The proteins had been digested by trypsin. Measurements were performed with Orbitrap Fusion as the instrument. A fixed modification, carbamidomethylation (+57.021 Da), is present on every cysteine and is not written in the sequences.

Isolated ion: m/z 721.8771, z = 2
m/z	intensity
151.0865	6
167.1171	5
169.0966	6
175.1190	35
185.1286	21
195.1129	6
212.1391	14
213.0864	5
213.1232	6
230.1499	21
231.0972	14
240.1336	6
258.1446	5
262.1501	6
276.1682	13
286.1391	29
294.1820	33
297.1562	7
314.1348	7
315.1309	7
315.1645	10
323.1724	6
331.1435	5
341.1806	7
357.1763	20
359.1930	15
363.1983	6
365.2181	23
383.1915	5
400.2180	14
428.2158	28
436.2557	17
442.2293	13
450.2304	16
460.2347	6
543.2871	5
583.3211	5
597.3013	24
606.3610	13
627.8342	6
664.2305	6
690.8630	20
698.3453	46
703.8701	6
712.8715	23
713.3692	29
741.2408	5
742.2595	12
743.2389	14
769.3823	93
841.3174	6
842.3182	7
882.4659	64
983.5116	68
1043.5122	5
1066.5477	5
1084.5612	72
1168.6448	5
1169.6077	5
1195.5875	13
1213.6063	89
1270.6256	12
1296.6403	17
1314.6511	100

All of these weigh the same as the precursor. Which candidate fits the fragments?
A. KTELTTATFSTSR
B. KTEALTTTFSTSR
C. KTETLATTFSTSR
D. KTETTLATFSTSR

Answer: D
Matched ions (b and y): 12 for A, 11 for B, 13 for C and 15 for D.

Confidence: 99%
Fragment assignments:
1314.6511,y12
769.3823,y7
1213.6063,y11
1084.5612,y10
983.5116,y9
882.4659,y8
698.3453,y6
175.1190,y1
713.3692,parent-17^2
597.3013,y5
712.8715,parent-18^2
230.1499,b2
185.1286,internal LA
1296.6403,y12-18
450.2304,y4
359.1930,b3
231.0972,internal TE
212.1391,b2-18
442.2293,b4-18
1195.5875,y11-18
341.1806,b3-18
213.1232,b2-17
460.2347,b4
262.1501,y2
363.1983,y3
1066.5477,y10-18
213.0864,internal TE-18